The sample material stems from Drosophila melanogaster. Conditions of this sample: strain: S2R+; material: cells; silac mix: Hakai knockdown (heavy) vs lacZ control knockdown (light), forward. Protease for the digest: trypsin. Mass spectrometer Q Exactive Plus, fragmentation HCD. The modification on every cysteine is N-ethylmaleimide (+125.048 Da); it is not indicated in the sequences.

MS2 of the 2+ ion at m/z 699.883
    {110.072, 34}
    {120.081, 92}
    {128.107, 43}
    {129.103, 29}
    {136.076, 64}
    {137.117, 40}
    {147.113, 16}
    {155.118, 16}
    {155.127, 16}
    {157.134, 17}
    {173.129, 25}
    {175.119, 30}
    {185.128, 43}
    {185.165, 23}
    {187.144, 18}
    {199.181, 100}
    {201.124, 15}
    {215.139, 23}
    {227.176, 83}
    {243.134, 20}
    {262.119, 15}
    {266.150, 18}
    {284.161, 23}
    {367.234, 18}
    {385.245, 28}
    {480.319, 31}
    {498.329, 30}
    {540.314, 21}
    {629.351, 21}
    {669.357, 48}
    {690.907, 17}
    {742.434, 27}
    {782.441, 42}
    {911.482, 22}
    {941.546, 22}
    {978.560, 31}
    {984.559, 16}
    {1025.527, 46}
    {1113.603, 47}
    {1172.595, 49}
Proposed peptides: {"LLFNEIENIQR[Label:13C(6)15N(4)]": 0.90}
Molecular formula: C56[13C]6H101N13[15N]4O19
Monoisotopic mass: 1397.7542 Da
Explained intensity: 46%
Protein: Armadillo segment polarity protein (arm, P18824)
Position in protein: 615-625
Neutral mass: 1397.751 Da
Peaks accounted for:
    {110.072, 34} = n/a
    {120.081, 92} = imm. F
    {128.107, 43} = n/a
    {129.103, 29} = n/a
    {136.076, 64} = n/a
    {137.117, 40} = n/a
    {147.113, 16} = n/a
    {155.118, 16} = n/a
    {155.127, 16} = n/a
    {157.134, 17} = n/a
    {173.129, 25} = n/a
    {175.119, 30} = n/a
    {185.128, 43} = y1
    {185.165, 23} = n/a
    {187.144, 18} = n/a
    {199.181, 100} = a2
    {201.124, 15} = n/a
    {215.139, 23} = internal EI-CO
    {227.176, 83} = b2
    {243.134, 20} = internal EI
    {262.119, 15} = internal FN
    {266.150, 18} = n/a
    {284.161, 23} = n/a
    {367.234, 18} = n/a
    {385.245, 28} = n/a
    {480.319, 31} = n/a
    {498.329, 30} = n/a
    {540.314, 21} = y4
    {629.351, 21} = n/a
    {669.357, 48} = y5
    {690.907, 17} = n/a
    {742.434, 27} = n/a
    {782.441, 42} = y6
    {911.482, 22} = y7
    {941.546, 22} = n/a
    {978.560, 31} = n/a
    {984.559, 16} = n/a
    {1025.527, 46} = y8
    {1113.603, 47} = n/a
    {1172.595, 49} = y9